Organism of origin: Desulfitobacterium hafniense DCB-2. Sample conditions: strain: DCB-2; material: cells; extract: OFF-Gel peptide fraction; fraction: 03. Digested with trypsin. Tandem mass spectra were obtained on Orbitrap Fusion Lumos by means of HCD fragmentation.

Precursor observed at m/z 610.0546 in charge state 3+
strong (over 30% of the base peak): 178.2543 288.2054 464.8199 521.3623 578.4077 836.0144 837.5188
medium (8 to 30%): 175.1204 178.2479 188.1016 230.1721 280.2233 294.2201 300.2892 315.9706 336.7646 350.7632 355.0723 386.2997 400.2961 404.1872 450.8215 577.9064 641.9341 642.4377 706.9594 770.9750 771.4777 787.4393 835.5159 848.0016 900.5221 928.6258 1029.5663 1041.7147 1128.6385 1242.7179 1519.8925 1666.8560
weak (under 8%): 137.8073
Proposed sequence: (tmt)-K(tmt)LVELIQEEIR, confident, 99%
Modifications: a TMT 6/10/11-plex tag on the N-terminus and a TMT 6/10/11-plex tag on K1
Molecular formula: C77[13C]8H148N18[15N]2O23
Monoisotopic mass: 1827.1235 Da
Cleavages seen: 9 of 10
Protein's organism: Desulfitobacterium hafniense
Neutral mass: 1827.142 Da
Peak labels: 175.12 is y1+, 288.21 is y2+, 787.44 is y6+, 900.52 is y7+, 1029.57 is y8+, 1128.64 is y9+, 294.22 is b1++, 350.76 is b2++, 400.30 is b3++, 928.63 is b4+, 464.82 is b4++, 1041.71 is b5+, 521.36 is b5++, 577.91 is b6++, 641.93 is b7++, 770.98 is b9++, 230.17 is whole tag, 771.48 is b9++ isotope